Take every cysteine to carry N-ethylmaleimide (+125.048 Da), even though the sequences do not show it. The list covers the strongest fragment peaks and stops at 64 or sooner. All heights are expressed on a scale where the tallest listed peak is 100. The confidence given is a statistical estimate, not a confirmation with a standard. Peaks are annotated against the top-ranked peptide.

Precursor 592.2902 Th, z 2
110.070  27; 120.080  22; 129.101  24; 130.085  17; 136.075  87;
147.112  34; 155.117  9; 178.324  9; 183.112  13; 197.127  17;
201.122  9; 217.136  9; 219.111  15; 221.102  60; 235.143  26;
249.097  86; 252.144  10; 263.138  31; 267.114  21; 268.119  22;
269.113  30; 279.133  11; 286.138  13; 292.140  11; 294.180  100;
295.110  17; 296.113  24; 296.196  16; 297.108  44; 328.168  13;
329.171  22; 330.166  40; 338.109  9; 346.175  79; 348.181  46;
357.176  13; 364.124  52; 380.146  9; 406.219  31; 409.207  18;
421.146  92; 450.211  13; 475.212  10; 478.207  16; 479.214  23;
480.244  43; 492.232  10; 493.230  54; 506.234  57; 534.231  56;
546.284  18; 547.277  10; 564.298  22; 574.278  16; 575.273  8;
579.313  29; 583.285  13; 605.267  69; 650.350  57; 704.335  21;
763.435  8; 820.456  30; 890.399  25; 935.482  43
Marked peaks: y1 = 147.11; y2 = 294.18; y3 = 409.21; y4 = 480.24; y5 = 579.31; y6 = 650.35; y7 = 763.44; y8 = 820.46; y9 = 935.48; b2 = 249.10; b3 = 364.12; b4 = 421.15; b5 = 534.23; b6 = 605.27; b7 = 704.34; b9 = 890.40; y1-H2O = 129.10; y1-NH3 = 130.09; a2 = 221.10; a5 = 506.23; precursor-H2O 2+ = 583.29; internal DGL = 286.14; internal DGLA = 357.18; Imm-H = 110.07; Imm-F = 120.08
Candidate sequences:
- [-17.0265]-QHDGLAVADFK (almost certain)
Modified residues: cyclisation to pyroglutamate on the N-terminus; Molecular formula: C53H78N14O17; Monoisotopic mass: 1182.5669 Da; Precursor mass error: -0.9 ppm; Explained intensity: 53%; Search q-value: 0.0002; Order not fixed by the main ion series: Q1-H2

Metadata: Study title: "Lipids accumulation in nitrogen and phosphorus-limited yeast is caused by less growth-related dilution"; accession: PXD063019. Species in the dataset: Yarrowia lipolytica and Rhodotorula toruloides. Conditions of this sample: strain: IFO0880; material: cells; method: label-free data-dependent acquisition, Orbitrap Fusion Lumos. The protease used was trypsin. Fragmentation method: HCD.